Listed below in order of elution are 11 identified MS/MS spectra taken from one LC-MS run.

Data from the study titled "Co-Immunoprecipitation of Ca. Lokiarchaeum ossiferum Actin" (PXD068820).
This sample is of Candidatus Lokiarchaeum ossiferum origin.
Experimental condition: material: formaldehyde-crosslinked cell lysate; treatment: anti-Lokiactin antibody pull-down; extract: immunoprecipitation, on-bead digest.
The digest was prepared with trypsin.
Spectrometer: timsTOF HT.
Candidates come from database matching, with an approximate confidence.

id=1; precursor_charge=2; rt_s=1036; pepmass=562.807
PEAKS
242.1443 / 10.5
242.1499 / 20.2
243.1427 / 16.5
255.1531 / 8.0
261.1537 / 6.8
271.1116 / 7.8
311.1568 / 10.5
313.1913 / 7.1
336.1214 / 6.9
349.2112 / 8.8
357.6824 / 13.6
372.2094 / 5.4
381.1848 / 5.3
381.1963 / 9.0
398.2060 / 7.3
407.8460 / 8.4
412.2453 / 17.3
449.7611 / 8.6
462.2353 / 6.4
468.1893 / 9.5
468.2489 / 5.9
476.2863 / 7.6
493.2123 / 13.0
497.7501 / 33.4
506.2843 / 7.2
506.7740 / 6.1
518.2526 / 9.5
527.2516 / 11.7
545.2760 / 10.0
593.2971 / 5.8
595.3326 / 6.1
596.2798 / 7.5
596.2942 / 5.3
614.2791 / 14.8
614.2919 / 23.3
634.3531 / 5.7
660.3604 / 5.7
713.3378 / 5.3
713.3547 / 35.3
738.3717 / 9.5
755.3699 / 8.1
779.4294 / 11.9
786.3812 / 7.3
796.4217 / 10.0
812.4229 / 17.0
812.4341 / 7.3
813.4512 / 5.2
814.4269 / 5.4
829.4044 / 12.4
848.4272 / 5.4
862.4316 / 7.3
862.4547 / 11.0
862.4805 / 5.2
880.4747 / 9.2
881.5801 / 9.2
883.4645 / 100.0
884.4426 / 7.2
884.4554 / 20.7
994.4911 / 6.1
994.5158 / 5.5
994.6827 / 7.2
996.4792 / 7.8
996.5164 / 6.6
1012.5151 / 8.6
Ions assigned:
261.15 → y2 +NK
527.25 → y4 +EH
614.29 → y5 +S
713.35 → y6 +V
812.42 → y7 +V
883.46 → y8 +A
242.15 → b2 +IQ
313.19 → b3 +A
243.14 → y2-H2O
381.18 → y3-NH3
596.28 → y5-H2O
398.21 → y7-NH3(2+)
994.49 → y9-NH3
497.75 → y9-NH3(2+)
Putative peptide: IQAVVSEHNK, 99%
Modified residues: none; Molecular formula: C48H81N15O16; Monoisotopic mass: 1123.5986 Da

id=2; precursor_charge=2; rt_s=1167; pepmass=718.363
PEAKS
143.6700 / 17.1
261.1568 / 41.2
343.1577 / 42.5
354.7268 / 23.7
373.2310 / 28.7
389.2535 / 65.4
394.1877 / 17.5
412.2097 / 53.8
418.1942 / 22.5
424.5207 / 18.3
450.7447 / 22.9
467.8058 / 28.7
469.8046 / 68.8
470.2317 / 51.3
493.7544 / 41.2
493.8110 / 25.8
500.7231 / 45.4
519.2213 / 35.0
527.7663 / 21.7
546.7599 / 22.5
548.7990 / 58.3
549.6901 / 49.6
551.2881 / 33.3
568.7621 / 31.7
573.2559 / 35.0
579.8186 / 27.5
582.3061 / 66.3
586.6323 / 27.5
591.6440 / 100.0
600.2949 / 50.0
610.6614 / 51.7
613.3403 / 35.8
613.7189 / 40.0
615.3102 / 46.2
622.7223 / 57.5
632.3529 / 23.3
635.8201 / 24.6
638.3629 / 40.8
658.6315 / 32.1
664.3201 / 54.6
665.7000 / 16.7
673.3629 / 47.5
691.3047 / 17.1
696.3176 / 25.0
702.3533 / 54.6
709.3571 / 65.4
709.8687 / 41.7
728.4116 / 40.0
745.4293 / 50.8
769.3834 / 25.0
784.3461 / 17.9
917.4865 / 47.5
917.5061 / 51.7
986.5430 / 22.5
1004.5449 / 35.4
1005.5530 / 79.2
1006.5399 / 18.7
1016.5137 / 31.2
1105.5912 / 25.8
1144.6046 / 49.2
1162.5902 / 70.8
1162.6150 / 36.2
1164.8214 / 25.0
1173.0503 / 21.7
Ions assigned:
389.25 → y3 +NKK
632.35 → y5 +QD
745.43 → y6 +I
917.51 → y8 +AT
1004.54 → y9 +S
1105.59 → y10 +T
1162.62 → y11 +G
638.36 → y12(2+) +I
519.22 → b5
691.30 → b7 +AT
615.31 → y5-NH3
728.41 → y6-NH3
450.74 → y8-NH3(2+)
986.54 → y9-H2O
1144.60 → y11-H2O
709.36 → precursor-H2O(2+)
709.87 → precursor-NH3(2+)
Putative peptide: C[Carbamidomethyl]IGTSATIQDNKK, 99%
Modified residues: carbamidomethylation on C1; Molecular formula: C58H102N18O22S; Monoisotopic mass: 1434.7137 Da

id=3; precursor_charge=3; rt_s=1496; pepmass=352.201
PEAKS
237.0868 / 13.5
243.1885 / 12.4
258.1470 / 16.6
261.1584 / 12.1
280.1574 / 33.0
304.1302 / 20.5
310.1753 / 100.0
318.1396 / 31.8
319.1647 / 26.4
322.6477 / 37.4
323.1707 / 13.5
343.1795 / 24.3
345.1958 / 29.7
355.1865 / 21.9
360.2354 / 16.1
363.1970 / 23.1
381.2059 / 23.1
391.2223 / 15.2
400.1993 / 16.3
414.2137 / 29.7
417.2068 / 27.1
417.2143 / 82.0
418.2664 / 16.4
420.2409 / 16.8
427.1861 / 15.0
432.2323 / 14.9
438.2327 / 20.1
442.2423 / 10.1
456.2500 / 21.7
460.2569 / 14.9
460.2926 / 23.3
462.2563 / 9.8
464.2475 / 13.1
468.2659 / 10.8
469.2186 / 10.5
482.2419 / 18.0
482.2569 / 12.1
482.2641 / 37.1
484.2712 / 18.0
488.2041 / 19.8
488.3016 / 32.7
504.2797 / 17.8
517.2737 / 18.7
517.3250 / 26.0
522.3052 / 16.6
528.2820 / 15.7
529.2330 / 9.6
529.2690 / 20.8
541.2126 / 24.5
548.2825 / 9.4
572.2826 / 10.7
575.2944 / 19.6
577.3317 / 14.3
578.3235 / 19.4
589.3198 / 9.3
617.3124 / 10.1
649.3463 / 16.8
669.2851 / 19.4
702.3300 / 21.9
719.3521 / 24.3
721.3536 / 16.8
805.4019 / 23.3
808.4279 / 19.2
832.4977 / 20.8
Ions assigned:
310.18 → y2 +YK
381.21 → y3 +A
482.26 → y4 +T
363.20 → b3 +AKY
460.26 → b4 +P
464.25 → y4-H2O
577.33 → y5-H2O
578.32 → y5-NH3
345.20 → b3-H2O
442.24 → b4-H2O
Putative peptide: AKYPITAYK, 95%
Modified residues: none; Molecular formula: C51H79N11O13; Monoisotopic mass: 1053.5859 Da

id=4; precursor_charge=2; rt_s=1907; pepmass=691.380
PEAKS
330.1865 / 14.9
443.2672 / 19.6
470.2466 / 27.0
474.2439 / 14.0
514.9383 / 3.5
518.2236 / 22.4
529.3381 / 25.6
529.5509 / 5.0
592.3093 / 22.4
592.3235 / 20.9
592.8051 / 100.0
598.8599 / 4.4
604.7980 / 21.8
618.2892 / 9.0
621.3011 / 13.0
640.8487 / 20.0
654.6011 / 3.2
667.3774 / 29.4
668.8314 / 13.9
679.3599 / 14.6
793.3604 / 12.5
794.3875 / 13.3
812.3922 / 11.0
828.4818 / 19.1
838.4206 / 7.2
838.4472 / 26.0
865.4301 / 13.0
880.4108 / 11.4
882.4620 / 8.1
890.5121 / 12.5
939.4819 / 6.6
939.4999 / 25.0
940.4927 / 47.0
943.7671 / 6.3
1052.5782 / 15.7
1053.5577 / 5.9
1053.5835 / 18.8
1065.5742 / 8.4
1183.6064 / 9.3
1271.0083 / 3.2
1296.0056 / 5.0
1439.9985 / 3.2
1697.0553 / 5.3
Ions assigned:
529.34 → y5
838.45 → y8 +GDH
939.48 → y9 +T
470.25 → y9(2+)
1052.58 → y10 +I
1183.61 → y11 +M
592.31 → y11(2+)
330.19 → b3 +VVM
443.27 → b4 +I
1053.58 → y10 isotope
Putative peptide: VVMITGDHPITAK, 90%
Modified residues: none; Molecular formula: C61H104N16O18S; Monoisotopic mass: 1380.7435 Da

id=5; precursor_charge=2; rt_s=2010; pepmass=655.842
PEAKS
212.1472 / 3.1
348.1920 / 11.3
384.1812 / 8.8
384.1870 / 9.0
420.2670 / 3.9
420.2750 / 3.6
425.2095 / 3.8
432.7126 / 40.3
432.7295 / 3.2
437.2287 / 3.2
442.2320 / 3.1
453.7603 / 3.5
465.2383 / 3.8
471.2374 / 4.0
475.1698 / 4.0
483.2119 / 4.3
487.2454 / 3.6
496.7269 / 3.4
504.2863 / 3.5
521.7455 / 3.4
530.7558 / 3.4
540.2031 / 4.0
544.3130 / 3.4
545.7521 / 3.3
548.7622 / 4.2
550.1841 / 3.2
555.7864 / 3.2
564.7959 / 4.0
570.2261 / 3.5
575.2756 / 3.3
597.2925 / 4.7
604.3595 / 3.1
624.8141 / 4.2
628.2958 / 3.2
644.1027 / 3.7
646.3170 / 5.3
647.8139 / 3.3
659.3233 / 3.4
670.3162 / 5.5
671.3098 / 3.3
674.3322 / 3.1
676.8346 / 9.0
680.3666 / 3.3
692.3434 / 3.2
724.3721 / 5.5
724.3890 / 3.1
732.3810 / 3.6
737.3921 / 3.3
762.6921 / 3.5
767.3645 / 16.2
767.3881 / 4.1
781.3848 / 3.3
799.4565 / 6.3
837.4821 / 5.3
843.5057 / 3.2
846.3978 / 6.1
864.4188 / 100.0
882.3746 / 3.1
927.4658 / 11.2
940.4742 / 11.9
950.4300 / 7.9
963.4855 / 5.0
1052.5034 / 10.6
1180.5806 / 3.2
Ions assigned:
670.32 → y6
767.36 → y7 +P
384.19 → y7(2+)
864.42 → y8 +P
432.71 → y8(2+)
963.49 → y9 +V
348.19 → b3 +LAY
544.31 → b5 +VP
846.40 → y8-H2O
Putative peptide: LAYVPPPGPEDR, 90%
Modified residues: none; Molecular formula: C60H91N15O18; Monoisotopic mass: 1309.6667 Da

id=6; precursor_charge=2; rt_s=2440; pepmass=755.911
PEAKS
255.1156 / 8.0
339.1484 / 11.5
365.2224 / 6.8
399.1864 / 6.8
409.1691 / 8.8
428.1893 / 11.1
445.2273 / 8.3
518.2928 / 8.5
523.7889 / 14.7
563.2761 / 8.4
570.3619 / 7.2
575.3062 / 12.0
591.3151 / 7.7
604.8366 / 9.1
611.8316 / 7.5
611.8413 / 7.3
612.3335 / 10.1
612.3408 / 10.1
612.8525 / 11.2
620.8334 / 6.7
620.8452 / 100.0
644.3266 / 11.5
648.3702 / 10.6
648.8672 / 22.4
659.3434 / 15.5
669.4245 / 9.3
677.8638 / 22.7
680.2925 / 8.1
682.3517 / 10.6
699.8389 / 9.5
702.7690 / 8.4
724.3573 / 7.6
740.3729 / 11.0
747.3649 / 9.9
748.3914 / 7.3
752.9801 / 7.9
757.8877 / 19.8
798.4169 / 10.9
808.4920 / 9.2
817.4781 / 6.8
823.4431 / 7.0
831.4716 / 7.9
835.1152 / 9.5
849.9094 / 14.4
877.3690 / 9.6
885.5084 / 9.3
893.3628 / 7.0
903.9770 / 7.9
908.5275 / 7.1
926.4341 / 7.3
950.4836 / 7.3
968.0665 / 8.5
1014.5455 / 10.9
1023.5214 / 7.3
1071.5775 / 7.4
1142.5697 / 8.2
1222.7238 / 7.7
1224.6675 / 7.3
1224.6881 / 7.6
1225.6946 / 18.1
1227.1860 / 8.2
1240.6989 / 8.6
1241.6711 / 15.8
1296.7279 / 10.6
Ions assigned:
570.36 → y5
669.42 → y6 +V
885.51 → y8 +ES
1014.55 → y9 +E
1224.69 → y11 +PL
612.85 → y11(2+)
648.37 → y12(2+) +A
Putative peptide: SQAPLEESVVNPIK, 90%
Modified residues: none; Molecular formula: C66H111N17O23; Monoisotopic mass: 1509.8039 Da

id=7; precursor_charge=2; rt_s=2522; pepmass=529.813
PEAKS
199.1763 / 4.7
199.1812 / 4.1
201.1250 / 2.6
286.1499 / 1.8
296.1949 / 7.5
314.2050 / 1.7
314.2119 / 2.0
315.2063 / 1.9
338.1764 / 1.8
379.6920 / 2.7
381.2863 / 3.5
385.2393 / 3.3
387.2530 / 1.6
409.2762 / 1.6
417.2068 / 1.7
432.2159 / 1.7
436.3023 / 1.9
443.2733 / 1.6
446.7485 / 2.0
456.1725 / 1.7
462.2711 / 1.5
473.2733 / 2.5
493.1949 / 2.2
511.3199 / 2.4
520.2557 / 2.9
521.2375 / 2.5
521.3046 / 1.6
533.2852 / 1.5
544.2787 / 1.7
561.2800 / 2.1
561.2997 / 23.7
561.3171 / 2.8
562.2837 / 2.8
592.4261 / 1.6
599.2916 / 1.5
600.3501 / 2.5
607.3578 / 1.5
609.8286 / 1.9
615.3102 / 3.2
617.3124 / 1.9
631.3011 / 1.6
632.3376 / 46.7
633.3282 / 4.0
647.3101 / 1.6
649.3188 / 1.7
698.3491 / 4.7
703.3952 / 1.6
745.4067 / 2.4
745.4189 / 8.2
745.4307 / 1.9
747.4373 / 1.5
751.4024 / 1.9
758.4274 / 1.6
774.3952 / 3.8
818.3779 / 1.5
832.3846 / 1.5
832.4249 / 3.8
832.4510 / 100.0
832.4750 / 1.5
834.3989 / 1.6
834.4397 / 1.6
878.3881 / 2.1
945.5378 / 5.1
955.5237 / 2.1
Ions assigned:
561.30 → y5
632.34 → y6 +A
745.42 → y7 +I
832.45 → y8 +S
945.54 → y9 +I
473.27 → y9(2+)
314.21 → b3 +LIS
286.15 → y2-H2O
544.28 → y5-NH3
615.31 → y6-NH3
296.19 → b3-H2O
409.28 → b4-H2O
199.18 → a2
521.30 → precursor-NH3(2+)
201.13 → internal IS
Putative peptide: LISIAGSLER, 99%
Modified residues: none; Molecular formula: C46H83N13O15; Monoisotopic mass: 1057.6132 Da

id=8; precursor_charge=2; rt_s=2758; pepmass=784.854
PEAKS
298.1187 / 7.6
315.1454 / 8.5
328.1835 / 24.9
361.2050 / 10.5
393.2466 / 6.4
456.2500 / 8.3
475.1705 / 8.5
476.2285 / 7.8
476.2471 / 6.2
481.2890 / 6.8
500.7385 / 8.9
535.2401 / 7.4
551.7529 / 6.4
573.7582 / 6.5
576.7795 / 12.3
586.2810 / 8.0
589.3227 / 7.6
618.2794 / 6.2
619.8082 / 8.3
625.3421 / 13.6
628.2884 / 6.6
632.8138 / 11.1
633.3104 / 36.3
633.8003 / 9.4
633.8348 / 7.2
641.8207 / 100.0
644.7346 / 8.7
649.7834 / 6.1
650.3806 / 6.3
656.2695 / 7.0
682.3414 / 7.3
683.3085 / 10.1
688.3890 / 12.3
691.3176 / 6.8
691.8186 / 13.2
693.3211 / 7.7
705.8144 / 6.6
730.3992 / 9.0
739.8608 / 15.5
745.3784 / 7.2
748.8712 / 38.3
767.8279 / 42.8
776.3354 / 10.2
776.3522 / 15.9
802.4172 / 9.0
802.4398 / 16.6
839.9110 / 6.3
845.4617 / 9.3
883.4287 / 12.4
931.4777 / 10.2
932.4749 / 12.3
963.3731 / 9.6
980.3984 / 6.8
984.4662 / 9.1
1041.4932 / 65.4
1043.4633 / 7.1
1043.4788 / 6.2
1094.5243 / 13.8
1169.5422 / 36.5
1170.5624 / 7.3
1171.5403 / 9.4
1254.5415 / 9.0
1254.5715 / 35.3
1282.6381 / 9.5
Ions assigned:
361.21 → y3 +DVK
476.23 → y4 +D
589.32 → y5 +L
688.39 → y6 +V
802.44 → y7 +N
931.48 → y8 +E
1094.52 → y9 +Y
1254.57 → y10 +C[Carbamidomethyl]
691.82 → y11(2+) +Q
315.15 → b2 +WQ
475.17 → b3 +C[Carbamidomethyl]
980.40 → b7
683.31 → y11-NH3(2+)
298.12 → b2-NH3
963.37 → b7-NH3
776.34 → precursor-NH3(2+)
456.25 → internal ENVL
Putative peptide: WQC[Carbamidomethyl]YENVLDDVK, 99%
Modified residues: carbamidomethylation on C3; Molecular formula: C69H101N17O23S; Monoisotopic mass: 1567.6977 Da

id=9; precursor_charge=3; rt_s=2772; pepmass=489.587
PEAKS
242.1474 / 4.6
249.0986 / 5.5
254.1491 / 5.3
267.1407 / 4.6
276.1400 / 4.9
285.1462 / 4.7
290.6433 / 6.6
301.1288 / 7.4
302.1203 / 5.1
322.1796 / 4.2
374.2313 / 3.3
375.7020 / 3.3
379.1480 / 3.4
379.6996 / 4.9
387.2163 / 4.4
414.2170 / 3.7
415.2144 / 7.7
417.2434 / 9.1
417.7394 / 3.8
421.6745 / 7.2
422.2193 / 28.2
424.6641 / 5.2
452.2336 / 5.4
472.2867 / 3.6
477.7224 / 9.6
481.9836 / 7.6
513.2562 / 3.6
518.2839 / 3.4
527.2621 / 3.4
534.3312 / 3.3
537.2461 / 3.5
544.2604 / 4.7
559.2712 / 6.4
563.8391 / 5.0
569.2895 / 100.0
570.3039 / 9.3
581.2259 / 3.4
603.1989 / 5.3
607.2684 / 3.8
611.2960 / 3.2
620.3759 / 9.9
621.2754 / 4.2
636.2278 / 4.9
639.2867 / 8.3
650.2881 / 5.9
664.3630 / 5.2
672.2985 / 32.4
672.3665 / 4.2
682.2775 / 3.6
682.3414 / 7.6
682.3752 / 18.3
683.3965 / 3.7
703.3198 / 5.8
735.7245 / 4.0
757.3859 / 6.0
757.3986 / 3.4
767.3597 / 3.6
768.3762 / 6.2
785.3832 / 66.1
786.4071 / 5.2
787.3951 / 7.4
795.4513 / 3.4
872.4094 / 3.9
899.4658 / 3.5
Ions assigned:
422.22 → y4
569.29 → y5 +F
285.15 → y5(2+)
682.38 → y6 +I
795.45 → y7 +L
301.13 → b2 +YH
414.22 → b3 +L
672.30 → b5 +EE
785.38 → b6 +L
276.14 → y5-H2O(2+)
664.36 → y6-H2O
767.36 → b6-H2O
757.39 → a6
Putative peptide: YHLEELIFTSSK, 99%
Modified residues: none; Molecular formula: C68H103N15O21; Monoisotopic mass: 1465.7453 Da

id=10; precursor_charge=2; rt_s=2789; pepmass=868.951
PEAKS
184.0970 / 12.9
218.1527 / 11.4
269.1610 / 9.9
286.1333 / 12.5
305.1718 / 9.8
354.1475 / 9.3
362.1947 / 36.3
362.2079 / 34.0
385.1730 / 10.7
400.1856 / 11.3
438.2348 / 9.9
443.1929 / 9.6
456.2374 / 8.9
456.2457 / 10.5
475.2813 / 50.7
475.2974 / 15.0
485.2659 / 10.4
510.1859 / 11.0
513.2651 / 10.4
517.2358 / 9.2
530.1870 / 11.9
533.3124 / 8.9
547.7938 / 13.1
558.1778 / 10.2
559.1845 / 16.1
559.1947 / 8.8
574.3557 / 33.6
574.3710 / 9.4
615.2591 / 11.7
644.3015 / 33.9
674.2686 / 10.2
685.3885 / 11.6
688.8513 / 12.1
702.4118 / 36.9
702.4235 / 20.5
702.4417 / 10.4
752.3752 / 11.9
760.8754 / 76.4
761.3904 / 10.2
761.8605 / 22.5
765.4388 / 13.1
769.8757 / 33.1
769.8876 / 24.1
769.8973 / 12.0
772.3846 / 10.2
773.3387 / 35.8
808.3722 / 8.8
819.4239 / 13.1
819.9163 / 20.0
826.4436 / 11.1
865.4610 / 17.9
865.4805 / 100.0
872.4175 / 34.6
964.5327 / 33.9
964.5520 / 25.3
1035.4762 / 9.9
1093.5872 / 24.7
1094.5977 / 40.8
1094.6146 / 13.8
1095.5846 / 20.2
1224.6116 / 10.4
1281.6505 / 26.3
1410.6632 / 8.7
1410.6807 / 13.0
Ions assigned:
218.15 → y2 +AK
362.21 → y4 +GS
475.28 → y5 +I
574.36 → y6 +V
702.41 → y7 +Q
865.48 → y8 +Y
964.55 → y9 +V
1093.59 → y10 +E
1224.61 → y11 +M
1281.65 → y12 +G
1410.68 → y13 +E
769.88 → y14(2+) +Q
819.42 → y15(2+) +V
456.25 → b4
513.27 → b5 +G
644.30 → b6 +M
773.34 → b7 +E
872.42 → b8 +V
1035.48 → b9 +Y
685.39 → y7-NH3
760.88 → y14-H2O(2+)
438.23 → b4-H2O
Putative peptide: VVQEGMEVYQVIGSAK, 99%
Modified residues: none; Molecular formula: C76H125N19O25S; Monoisotopic mass: 1735.8815 Da

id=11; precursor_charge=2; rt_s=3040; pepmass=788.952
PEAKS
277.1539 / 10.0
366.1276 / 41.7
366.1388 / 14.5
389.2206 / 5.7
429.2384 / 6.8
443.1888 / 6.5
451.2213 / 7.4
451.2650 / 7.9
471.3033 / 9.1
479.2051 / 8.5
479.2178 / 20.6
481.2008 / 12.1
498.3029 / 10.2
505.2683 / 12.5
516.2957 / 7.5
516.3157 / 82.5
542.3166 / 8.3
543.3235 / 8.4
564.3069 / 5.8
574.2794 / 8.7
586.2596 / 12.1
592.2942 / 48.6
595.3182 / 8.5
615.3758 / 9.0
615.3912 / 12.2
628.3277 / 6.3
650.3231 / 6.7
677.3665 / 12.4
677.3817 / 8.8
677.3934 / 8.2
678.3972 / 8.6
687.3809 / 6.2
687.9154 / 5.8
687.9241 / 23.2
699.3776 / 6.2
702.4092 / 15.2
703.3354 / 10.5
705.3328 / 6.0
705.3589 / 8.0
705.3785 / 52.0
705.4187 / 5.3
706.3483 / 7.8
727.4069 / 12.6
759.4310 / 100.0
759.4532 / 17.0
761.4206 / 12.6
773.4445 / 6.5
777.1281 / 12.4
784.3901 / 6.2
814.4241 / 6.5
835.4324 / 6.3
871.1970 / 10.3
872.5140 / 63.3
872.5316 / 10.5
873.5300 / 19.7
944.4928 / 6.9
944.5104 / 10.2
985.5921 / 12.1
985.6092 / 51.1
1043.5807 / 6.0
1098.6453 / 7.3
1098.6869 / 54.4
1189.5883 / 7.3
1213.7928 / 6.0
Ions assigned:
516.32 → y5
615.38 → y6 +V
702.41 → y7 +S
759.43 → y8 +G
872.51 → y9 +L
985.61 → y10 +L
1098.69 → y11 +L
687.92 → y13(2+) +YL
366.13 → b3 +SDY
479.22 → b4 +L
592.29 → b5 +L
705.38 → b6 +L
498.30 → y5-H2O
574.28 → b5-H2O
687.38 → b6-H2O
944.51 → b9-H2O
1043.58 → b10-H2O
677.38 → a6
277.15 → internal YL
Putative peptide: SDYLLLLGSVPGSKK, 99%
Modified residues: none; Molecular formula: C72H121N17O22; Monoisotopic mass: 1575.8872 Da